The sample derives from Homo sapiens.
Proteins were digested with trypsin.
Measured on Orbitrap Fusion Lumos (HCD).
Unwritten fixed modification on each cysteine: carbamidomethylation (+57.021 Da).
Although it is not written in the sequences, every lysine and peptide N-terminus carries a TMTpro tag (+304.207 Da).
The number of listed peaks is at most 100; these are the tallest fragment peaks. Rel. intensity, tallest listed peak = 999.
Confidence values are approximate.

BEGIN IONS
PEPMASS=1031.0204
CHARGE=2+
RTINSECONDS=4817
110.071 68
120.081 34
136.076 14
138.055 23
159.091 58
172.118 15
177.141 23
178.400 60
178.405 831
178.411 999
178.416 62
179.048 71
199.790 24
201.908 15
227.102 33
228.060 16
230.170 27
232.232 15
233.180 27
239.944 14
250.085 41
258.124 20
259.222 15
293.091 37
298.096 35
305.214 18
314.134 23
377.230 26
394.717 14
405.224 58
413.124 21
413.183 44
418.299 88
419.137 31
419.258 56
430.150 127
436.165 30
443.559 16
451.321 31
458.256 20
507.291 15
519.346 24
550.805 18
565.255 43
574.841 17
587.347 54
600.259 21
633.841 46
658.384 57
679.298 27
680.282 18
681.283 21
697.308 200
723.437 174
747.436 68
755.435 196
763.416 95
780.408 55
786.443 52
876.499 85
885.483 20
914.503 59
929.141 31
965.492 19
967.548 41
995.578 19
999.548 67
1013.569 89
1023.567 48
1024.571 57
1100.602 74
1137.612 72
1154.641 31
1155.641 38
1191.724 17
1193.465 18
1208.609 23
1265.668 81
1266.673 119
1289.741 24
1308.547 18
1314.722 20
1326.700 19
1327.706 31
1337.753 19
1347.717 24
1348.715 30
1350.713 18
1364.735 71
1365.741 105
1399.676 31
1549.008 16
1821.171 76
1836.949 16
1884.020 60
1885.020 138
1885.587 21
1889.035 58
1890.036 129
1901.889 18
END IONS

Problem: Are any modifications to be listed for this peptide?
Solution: Negative.

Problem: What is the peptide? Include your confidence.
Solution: LTEDLFNQVPGIHCN (99%)

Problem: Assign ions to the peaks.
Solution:
293.091 → y2
430.150 → y3
600.259 → y5
697.308 → y6
418.299 → b1
519.346 → b2
763.416 → b4
876.499 → b5
1023.567 → b6
1137.612 → b7
1265.668 → b8
1364.735 → b9
413.124 → y3-NH3
680.282 → y6-NH3
1347.717 → b9-NH3
995.578 → a6
110.071 → imm(H)
120.081 → imm(F)
305.214 → tag ion
1024.571 → b6 isotope
1266.673 → b8 isotope
1348.715 → b9-NH3 isotope
1365.741 → b9 isotope

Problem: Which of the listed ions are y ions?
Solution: y2, y3, y5 and y6.